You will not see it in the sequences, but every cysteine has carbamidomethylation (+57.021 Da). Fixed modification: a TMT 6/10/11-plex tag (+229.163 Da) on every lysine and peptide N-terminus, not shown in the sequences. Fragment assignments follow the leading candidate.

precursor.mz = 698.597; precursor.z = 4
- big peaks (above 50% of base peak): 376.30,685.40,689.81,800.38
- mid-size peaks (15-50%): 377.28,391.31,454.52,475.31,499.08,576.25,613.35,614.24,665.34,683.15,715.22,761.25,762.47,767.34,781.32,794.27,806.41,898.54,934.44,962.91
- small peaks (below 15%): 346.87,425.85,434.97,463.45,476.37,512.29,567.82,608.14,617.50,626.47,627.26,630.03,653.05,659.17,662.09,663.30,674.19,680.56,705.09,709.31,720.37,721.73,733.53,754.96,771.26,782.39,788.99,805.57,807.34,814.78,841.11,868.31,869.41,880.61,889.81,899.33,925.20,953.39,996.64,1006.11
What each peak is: {"y1": 376.30, "y1 13C": 377.28, "b8^2": 463.45, "y2": 475.31, "y2 13C": 476.37, "b3": 512.29, "y3": 576.25, "b4": 613.35, "b4 13C": 614.24, "y10^2": 626.47, "b13^2": 662.09, "y4": 663.30, "y5": 720.37, "b6": 781.32, "b6 13C": 782.39, "b16-H2O^2": 805.57, "y15-H2O^2": 841.11, "b7": 868.31, "y16^2": 898.54, "b9": 996.64, "y19^2": 1006.11}
Suggested sequence: APNTPASGAN(-nh3)GDGSMSQTQSGSTVK
Estimated confidence: 65%
Observed mass: 2790.359 Da

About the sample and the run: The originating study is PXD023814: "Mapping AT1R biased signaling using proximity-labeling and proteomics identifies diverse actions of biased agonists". The sample under study is from Homo sapiens. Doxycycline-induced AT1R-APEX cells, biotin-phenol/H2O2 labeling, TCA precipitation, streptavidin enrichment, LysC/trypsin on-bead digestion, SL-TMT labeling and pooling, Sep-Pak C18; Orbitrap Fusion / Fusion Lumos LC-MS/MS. Experimental condition: material: cells (streptavidin-enriched proximity-labeled proteins); genotype: doxycycline-inducible AT1R-APEX overexpression; extract: biotin-streptavidin enrichment; method: TMT multiplexed labeling, Orbitrap. Digestion was done with trypsin. Fragmentation = CID. The fragment scans are low resolution (about ±0.5 m/z).